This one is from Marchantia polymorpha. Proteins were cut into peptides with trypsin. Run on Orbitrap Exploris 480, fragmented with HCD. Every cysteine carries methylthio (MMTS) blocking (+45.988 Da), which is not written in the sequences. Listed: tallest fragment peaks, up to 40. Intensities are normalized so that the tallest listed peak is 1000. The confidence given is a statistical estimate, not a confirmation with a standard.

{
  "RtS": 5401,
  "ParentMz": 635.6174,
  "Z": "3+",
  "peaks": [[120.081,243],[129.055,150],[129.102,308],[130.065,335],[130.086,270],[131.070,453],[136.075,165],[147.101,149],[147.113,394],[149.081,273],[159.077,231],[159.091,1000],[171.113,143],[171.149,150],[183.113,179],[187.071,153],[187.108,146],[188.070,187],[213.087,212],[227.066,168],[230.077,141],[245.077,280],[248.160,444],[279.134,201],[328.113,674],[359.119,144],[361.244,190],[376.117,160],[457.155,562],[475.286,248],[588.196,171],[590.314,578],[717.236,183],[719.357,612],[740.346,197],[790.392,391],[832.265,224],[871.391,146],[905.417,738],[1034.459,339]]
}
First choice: LGIPDDEMEDAEDNLTK - very high
Formula: C78H125N19O34S
Theoretical neutral mass: 1903.8357 Da
Bond coverage: 11 of 16
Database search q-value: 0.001
Species: Marchantia polymorpha
Precursor neutral mass: 1903.830 Da
Residues whose order the peaks leave open: L1-G2, I3-E7
Peak assignments:
129.102 → y1-H2O
130.086 → y1-NH3
147.113 → y1
171.113 → b2
248.160 → y2
328.113 → int(PDD)
359.119 → int(EDN)
361.244 → y3
376.117 → int(DEM)
457.155 → int(PDDE)
475.286 → y4
588.196 → int(PDDEM)
590.314 → y5
717.236 → int(PDDEME)
719.357 → y6
740.346 → b7
790.392 → y7
871.391 → b8
905.417 → y8
1034.459 → y9